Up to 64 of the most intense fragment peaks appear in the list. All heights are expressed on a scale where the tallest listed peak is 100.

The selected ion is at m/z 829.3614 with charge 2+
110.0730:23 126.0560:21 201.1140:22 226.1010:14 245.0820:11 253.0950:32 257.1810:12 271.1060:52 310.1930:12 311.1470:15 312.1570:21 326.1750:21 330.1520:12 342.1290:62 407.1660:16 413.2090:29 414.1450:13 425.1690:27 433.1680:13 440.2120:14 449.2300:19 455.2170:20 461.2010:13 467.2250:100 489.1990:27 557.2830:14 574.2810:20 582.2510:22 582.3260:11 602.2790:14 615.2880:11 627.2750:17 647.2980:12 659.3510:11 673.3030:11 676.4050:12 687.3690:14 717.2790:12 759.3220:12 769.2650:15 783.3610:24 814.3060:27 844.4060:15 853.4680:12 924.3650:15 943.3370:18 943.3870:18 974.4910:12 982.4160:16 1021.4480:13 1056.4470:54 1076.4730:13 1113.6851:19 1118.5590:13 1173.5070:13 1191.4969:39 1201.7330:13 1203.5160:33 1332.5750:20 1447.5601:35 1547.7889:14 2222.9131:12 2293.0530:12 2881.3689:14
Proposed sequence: LPDEFIECEDPVDH
Confidence: 0.99
Lower-ranked matches: none in contention
PTMs: none; Formula: C72H104N16O27S; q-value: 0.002; Protein's organism: Homo sapiens; Residues the ladder does not order: L1-P2, C8-E9, P11-V12, D13-H14
Fragment assignments:
110.0730,H immonium
245.0820,int. DE
253.0950,y2-H2O+
271.1060,y2+
312.1570,int. DPV
326.1750,b3+
342.1290,int. PDE
449.2300,y4-H2O+
455.2170,b4+
467.2250,y4+
489.1990,int. PDEF
582.2510,y5+
602.2790,b5+
814.3060,y7+
844.4060,b7+
943.3370,y8+
1056.4470,y9+
1076.4730,b9+
1173.5070,b10-H2O+
1191.4969,b10+
1203.5160,y10+
1332.5750,y11+
1447.5601,y12+

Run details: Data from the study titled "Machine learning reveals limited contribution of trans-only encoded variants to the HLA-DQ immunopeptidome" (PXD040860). The origin of the sample is Homo sapiens. Conditions of this sample: run type: fraction series; strain: IHW09063; material: HLA-homozygous B lymphoblastoid cells; medium: RPMI with 15% fetal bovine serum and sodium pyruvate; extract: HLA-DQ-bound peptides (SPVL3 antibody affinity eluate); fraction: RP-HPLC fraction 22. The samples were not digested with a protease. Instrument | TripleTOF 5600.